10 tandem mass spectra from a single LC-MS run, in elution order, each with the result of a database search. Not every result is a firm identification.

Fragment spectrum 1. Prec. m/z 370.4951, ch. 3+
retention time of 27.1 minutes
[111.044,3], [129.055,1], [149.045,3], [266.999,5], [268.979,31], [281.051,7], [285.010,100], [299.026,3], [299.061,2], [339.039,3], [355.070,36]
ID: no confident match

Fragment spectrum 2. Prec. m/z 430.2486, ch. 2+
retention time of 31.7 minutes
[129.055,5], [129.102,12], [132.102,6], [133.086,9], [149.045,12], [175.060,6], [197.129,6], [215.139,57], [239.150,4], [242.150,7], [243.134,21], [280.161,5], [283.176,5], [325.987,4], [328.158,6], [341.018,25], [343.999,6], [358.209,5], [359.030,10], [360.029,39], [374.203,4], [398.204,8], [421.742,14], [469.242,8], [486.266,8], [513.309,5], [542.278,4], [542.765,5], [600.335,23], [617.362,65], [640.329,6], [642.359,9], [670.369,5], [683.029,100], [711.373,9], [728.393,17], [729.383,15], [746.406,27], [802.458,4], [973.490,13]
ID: LESRELL
Conf.: 65%
Also possible: LESKAAQL, probability 5%
Another sequence also explains some of the peaks.
Marked peaks (first sequence): 132.10 (y1) | 617.36 (y5) | 746.41 (y6) | 243.13 (b2) | 486.27 (b4) | 728.39 (b6) | 513.31 (y4-NH3) | 600.34 (y5-NH3) | 729.38 (y6-NH3) | 469.24 (b4-NH3) | 711.37 (b6-NH3) | 215.14 (a2)

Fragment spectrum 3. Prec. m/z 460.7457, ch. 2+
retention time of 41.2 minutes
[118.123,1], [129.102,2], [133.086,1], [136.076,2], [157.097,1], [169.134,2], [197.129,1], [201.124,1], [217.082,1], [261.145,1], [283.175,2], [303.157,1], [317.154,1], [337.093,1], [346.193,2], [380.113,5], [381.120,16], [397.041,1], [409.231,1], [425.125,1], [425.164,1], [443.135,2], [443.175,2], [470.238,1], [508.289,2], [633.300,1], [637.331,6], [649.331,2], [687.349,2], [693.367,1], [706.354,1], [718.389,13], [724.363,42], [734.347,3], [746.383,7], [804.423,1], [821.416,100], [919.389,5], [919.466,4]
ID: no peptide assigned

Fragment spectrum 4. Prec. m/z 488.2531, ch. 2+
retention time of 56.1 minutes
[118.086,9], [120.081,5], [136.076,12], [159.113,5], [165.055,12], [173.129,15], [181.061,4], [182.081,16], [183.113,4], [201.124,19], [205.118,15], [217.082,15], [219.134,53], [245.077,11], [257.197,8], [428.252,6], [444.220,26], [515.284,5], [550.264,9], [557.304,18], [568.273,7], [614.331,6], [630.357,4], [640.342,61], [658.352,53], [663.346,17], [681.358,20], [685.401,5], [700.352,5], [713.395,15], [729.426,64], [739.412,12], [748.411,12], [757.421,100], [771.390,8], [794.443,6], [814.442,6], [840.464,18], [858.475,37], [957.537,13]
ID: DEVKDLASV
Conf.: 65%
Also possible: none in contention
Marked peaks: 118.09 (y1) | 205.12 (y2) | 245.08 (b2) | 700.35 (b6) | 771.39 (b7) | 217.08 (a2)

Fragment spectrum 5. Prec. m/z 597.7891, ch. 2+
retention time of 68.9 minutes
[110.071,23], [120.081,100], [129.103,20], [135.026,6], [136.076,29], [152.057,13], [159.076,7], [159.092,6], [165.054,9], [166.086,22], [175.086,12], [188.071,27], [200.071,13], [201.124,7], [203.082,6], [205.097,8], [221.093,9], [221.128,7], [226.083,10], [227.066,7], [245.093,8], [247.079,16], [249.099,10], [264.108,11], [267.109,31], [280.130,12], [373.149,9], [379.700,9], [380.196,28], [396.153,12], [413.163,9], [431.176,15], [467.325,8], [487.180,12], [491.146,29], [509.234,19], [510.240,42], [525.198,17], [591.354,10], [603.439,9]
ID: unknown

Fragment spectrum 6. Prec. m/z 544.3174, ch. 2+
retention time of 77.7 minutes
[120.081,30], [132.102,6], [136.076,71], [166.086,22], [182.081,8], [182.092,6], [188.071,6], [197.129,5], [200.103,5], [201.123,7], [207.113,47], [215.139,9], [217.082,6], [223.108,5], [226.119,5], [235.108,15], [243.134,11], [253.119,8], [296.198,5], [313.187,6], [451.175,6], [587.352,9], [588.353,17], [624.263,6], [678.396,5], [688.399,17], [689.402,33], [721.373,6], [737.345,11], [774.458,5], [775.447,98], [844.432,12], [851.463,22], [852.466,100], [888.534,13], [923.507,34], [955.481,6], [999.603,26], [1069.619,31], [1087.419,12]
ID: QALPQVRLY
Conf.: 85%
Also possible: none in contention
Marked peaks: 182.08 (y1) | 678.40 (y5) | 775.45 (y6) | 888.53 (y7) | 200.10 (b2) | 313.19 (b3) | 182.09 (b2-H2O) | 136.08 (imm. Y)

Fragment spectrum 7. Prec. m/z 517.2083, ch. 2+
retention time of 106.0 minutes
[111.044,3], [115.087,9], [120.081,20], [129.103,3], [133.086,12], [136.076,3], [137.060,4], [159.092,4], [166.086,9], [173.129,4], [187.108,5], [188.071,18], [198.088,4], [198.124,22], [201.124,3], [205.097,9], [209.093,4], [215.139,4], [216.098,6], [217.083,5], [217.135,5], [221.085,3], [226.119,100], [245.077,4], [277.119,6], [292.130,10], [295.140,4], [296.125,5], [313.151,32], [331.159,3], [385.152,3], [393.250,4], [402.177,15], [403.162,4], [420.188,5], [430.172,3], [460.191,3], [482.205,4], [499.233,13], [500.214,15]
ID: not identified

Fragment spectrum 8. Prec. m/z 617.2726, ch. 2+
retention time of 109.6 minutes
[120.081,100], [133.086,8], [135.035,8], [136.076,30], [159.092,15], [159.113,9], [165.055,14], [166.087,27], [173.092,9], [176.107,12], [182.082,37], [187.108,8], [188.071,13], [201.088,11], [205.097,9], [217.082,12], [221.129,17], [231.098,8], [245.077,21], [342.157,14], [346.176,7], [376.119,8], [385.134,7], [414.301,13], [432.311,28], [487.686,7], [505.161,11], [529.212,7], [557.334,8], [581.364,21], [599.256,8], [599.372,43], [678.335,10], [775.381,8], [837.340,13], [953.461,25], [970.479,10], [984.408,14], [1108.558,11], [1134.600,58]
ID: DEMELLYSAY
Conf.: 80%
Also possible: none in contention
Marked peaks: 182.08 (y1) | 245.08 (b2) | 376.12 (b3) | 505.16 (b4) | 217.08 (a2) | 136.08 (imm. Y)

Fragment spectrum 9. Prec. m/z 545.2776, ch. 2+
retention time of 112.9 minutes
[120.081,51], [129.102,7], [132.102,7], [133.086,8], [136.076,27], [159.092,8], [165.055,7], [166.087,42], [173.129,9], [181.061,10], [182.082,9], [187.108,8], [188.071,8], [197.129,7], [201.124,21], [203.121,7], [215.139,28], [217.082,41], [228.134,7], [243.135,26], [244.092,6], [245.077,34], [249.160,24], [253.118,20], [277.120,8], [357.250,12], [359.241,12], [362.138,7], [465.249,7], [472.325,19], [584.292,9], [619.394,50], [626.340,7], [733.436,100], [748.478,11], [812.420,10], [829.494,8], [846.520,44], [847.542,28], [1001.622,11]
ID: unknown
Several fragments fit a peptide of similar m/z: DEINFLRAL (2+), giving 132.10 (y1) | 245.08 (b2) | 359.24 (y3) | 472.33 (y4) | 619.39 (y5) | 733.44 (y6) | 846.52 (y7)

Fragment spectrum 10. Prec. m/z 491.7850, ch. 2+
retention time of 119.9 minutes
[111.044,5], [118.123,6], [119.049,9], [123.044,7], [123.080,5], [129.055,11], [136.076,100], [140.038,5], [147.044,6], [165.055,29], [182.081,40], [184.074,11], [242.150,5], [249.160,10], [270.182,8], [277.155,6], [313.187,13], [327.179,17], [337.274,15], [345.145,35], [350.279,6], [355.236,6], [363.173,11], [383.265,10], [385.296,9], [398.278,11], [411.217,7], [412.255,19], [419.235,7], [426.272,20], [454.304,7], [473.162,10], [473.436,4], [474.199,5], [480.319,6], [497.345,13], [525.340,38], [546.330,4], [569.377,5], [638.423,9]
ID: AAIGLVIYY
Conf.: 60%
Also possible: AQLLVLYY, probability 30%
Another sequence also explains some of the peaks.
Marked peaks (first sequence): 182.08 (y1) | 345.15 (y2) | 313.19 (b4) | 426.27 (b5) | 525.34 (b6) | 638.42 (b7) | 398.28 (a5) | 497.35 (a6) | 242.15 (int(AIG)) | 249.16 (int(IY-CO)) | 270.18 (int(GLV)) | 277.16 (int(IY)) | 355.24 (int(AIGL)) | 383.27 (int(IGLV)) | 136.08 (imm. Y)

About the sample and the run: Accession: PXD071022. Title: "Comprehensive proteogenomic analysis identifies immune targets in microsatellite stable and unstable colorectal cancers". Sampled organism(s): Homo sapiens. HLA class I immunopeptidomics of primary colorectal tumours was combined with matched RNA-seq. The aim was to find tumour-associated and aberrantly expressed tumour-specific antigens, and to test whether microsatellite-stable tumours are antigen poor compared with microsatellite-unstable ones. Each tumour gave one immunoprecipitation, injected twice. Sample conditions: material: primary tumor tissue (large intestine); clinical group: colorectal adenocarcinoma; extract: HLA class I peptides (W6/32 immunoprecipitation). Protease treatment was omitted before the peptides were measured. The mass spectrometer used for acquisition was Orbitrap Ascend.